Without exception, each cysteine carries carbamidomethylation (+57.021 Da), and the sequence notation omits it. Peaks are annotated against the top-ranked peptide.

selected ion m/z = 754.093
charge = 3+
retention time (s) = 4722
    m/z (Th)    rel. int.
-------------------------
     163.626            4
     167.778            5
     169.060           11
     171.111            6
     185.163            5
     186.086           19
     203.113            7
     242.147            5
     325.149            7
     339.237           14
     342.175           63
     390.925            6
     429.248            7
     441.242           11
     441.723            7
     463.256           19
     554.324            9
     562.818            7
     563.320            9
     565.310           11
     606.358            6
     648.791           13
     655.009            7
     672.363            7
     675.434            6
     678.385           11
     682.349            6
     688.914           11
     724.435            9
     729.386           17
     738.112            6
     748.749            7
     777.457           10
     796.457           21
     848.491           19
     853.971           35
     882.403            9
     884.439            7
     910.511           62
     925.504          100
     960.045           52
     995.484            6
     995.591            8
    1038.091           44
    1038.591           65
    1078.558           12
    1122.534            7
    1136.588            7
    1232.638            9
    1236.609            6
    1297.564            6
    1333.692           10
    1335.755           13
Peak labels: y(6) at 672.363; y(7) +G at 729.386; y(9) +PV at 925.504; y(9)(2+) at 463.256; y(10) +I at 1038.591; y(13)(2+) +PIK at 688.914; y(14)(2+) +A at 724.435; y(16)(2+) +SG at 796.457; y(17)(2+) +D at 853.971; y(18)(2+) +L at 910.511; y(19)(2+) +V at 960.045; y(20)(2+) +K[+27.9949] at 1038.091; b(2) +GQ at 186.086; b(3) +K[+27.9949] at 342.175; b(4) +V at 441.242; b(5) +L at 554.324; b(9) at 884.439; b(13) at 1335.755; b(2)-NH3 at 169.060; b(3)-NH3 at 325.149; int. LG at 171.111; int. PIK at 339.237
Candidates:
1. GQK[+27.9949]VLDSGAPIKIPVGPETLGR: 0.90
PTMs: formylation on K3; Explained intensity: 71%; Bond coverage: 11 of 21; From protein: ATP synthase F(1) complex subunit beta, mitochondrial (ATP5F1B, P06576); Species: Homo sapiens

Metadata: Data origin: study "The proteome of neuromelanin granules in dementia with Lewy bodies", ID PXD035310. Taxon: Homo sapiens. The protein sample was treated with trypsin for digestion. These are HCD spectra acquired on Orbitrap Fusion Lumos.